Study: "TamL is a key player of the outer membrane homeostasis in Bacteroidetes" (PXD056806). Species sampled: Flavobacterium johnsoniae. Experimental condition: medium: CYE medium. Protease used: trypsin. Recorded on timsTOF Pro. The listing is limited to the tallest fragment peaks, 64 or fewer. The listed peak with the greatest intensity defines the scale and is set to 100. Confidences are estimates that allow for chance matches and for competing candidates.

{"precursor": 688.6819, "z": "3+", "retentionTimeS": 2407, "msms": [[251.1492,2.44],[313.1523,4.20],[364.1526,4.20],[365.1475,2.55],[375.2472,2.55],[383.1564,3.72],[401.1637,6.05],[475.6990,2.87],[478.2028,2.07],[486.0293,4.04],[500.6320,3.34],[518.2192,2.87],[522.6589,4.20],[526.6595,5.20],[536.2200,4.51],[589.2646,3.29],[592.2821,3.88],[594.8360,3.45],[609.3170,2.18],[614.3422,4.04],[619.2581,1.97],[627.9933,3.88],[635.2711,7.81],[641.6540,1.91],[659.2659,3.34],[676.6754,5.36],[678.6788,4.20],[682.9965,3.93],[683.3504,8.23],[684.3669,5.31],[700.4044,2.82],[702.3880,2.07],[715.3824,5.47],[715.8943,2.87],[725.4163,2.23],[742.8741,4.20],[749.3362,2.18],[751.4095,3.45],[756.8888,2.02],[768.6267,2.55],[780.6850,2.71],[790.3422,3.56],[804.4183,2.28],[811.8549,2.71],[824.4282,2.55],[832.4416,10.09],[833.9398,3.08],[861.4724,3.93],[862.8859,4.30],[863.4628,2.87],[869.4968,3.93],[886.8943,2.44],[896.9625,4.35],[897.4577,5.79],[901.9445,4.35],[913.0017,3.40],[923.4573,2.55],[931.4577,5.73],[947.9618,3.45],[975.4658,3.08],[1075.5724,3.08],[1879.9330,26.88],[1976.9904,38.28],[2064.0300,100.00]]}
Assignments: 364.1526: internal-EYA; 383.1564: b4-H2O+; 401.1637: b4+; 635.2711: b6+; 682.9965: p-NH3+++; 715.3824: y12++; 832.4416: y14++; 861.4724: y7+; 896.9625: y15++; 897.4577: y15++ isotope; 931.4577: y16-H2O++; 1879.9330: y16+; 1976.9904: y17+; 2064.0300: p+
Sequence: SPSEYANQLNVHVNHLNK
Assignment confidence: 0.90
Monoisotopic mass: 2063.0185 Da; Precursor mass error: +2.6 ppm; Explained intensity: 58%; Protein's organism: Flavobacterium johnsoniae; Neutral mass: 2063.024 Da; Residues whose order the peaks leave open: Y5-A6, N7-V11, H12-K18